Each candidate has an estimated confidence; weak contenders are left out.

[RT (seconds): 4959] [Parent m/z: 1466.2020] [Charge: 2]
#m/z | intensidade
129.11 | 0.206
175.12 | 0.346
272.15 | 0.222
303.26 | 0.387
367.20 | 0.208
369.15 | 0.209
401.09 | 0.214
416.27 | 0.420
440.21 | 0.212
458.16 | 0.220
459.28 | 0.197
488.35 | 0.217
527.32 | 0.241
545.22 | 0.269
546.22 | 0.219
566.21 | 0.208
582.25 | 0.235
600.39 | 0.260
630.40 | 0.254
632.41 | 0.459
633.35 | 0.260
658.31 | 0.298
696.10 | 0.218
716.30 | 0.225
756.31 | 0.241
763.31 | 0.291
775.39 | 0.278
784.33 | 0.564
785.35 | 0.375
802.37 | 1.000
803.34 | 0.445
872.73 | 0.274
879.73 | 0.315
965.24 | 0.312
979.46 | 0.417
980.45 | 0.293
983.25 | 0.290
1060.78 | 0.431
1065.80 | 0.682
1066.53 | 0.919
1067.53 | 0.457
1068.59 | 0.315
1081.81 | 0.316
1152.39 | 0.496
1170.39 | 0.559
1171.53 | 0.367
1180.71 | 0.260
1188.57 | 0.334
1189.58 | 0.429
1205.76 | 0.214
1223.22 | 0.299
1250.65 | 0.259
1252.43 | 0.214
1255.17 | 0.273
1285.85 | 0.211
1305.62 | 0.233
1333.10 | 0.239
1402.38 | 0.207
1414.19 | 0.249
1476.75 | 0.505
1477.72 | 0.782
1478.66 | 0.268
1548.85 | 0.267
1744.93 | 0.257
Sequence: AEAESGLGSPTSTPVAPEALSSEMSELGAR
ID confidence: almost certain, 99%
Could also be: -
Modified residues: none
Chemical formula: C121H199N33O49S
Calculated monoisotopic mass: 2930.3815 Da
Precursor mass error: +2.7 ppm
Source protein: Calmodulin-regulated spectrin-associated protein 3 (Camsap3, Q80VC9)
Taxon: Mus musculus
Precursor neutral mass: 2930.389 Da
Order not shown by the fragments: A1-A3, G8-S9, P10-T13, P14-A16, P17-E18, A19-L20, S22-E23, S25-E26, G28-A29
Ion assignments: 175.12 [y1]; 303.26 [y3]; 416.27 [y4]; 632.41 [y6]; 763.31 [y7]; 979.46 [y9]; 1066.53 [y10]; 1250.65 [y12]; 1476.75 [y14]; 872.73 [y17^2]; 1065.80 [y21^2]; 272.15 [b3]; 401.09 [b4]; 488.35 [b5]; 545.22 [b6]; 658.31 [b7]; 802.37 [b9]; 1188.57 [b13]; 784.33 [b9-18]; 630.40 [a7]; 527.32 [y5-18 or b6-18]; 803.34 [b9 M+1]; 980.45 [y9 M+1]; 1067.53 [y10 M+1]

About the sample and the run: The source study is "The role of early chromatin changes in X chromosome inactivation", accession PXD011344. Species sampled: Mus musculus. Sample details: strain: TX1072 female embryonic stem cell line or derived clone; material: embryonic stem cell nuclear extract; extract: anti-FLAG immunoprecipitation, on-bead digest. The digest was prepared with trypsin. Peptides were fragmented with HCD and the spectra were recorded on Orbitrap Fusion. Expect fragment mass errors of up to 0.5 m/z.